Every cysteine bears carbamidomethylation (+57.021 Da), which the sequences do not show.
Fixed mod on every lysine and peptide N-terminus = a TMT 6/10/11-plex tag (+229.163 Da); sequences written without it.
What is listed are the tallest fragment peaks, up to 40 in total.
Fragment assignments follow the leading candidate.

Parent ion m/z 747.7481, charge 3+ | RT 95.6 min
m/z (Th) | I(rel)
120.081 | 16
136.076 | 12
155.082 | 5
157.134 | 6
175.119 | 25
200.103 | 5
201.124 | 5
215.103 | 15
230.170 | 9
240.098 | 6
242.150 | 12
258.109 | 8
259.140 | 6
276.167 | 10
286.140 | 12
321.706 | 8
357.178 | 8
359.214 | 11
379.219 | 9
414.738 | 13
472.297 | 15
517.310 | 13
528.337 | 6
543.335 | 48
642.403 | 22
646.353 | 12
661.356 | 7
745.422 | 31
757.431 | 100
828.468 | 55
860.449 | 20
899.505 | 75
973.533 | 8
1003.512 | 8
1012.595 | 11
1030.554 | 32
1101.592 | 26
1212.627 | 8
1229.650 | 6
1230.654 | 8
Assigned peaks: 175.12 is y1; 276.17 is y2; 517.31 is y4; 646.35 is y5; 745.42 is y6; 860.45 is y7; 973.53 is y8; 1030.55 is y9; 1101.59 is y10; 1229.65 is y11; 359.21 is b1; 472.30 is b2; 543.34 is b3; 642.40 is b4; 757.43 is b5; 828.47 is b6; 899.51 is b7; 1012.60 is b8; 259.14 is y2-NH3; 1212.63 is y11-NH3; 200.10 is QA internal; 215.10 is VD internal; 240.10 is EQ-H2O internal; 242.15 is LQ internal; 258.11 is EQ internal; 286.14 is AVD internal; 357.18 is VEQ internal; 230.17 is cleaved tag; 1230.65 is y11 M+1
Proposed peptide: ELAVDAALQAGLDVEQITR 99%
Mods: only the fixed ones
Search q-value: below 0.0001
Protein's organism: Drosophila melanogaster

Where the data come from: Taxonomy: Drosophila melanogaster. Experimental condition: extract: iPOND streptavidin pull-down of EdU-labelled nascent chromatin; multiplexed conditions: EdU pulse and thymidine chase replicates. Protein digestion was performed with trypsin. For these spectra the fragmentation method was HCD.